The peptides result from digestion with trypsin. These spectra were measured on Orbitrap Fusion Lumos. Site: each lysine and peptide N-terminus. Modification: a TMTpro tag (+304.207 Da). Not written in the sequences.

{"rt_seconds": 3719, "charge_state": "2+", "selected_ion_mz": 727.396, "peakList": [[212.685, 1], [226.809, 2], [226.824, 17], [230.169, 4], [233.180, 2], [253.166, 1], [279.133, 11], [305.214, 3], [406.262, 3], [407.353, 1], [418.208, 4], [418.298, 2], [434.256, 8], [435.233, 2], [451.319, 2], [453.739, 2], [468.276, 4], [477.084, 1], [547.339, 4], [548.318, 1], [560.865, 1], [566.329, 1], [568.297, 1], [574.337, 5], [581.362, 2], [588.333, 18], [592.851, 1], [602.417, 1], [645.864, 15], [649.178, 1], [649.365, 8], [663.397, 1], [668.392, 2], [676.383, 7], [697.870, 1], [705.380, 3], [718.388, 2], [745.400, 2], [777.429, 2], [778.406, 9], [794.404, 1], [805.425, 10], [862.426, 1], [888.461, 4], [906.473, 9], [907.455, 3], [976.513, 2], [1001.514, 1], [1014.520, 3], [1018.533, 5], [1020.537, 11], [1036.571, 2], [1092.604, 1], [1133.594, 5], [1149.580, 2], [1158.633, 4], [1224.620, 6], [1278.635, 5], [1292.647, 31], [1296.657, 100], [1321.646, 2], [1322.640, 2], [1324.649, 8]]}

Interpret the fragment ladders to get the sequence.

The 2+ precursor at m/z 727.396 corresponds to a neutral mass of 1452.777 Da.

y series, read from the C-terminus, starting from water plus a proton (19.018):
y2 279.133: +260.115 = a mass that would fit L/I + M(+15.99), or P + Y
y3 435.233: +156.100 = R
y4 548.318: +113.085 = L/I
y5 649.365: +101.047 = T
y6 778.406: +129.041 = E
y7 907.455: +129.049 = E
y8 1020.537: +113.082 = L/I
Between the last y ion and the whole peptide (MH+): 433.25 = E with the terminal +304.21

The b series goes from the N-terminus, and its starting value is a proton (1.007):
b1 434.256: +433.249 = E with the terminal +304.21
b2 547.339: +113.083 = L/I
b3 676.383: +129.044 = E
b4 805.425: +129.042 = E
b5 906.473: +101.048 = T

Partial sequence: ELEETLR[gap 260.115]. Mass does not tell L from I, so L stands for either.

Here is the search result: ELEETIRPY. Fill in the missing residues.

260.115 = PY (calculated 260.116)
The whole peptide comes to 1452.778 Da, against 1452.777 measured.

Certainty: 99%
Explained peaks: 279.13 [y(2)], 435.23 [y(3)], 548.32 [y(4)], 649.37 [y(5)], 778.41 [y(6)], 907.46 [y(7)], 1020.54 [y(8)], 434.26 [b(1)], 547.34 [b(2)], 676.38 [b(3)], 805.43 [b(4)], 906.47 [b(5)], 588.33 [b(7)²⁺], 418.21 [y(3)-NH3], 888.46 [b(5)-H2O], 1158.63 [b(7)-NH3], 406.26 [a(1)], 777.43 [a(4)], 718.39 [parent-H2O²⁺], 305.21 [cleaved tag]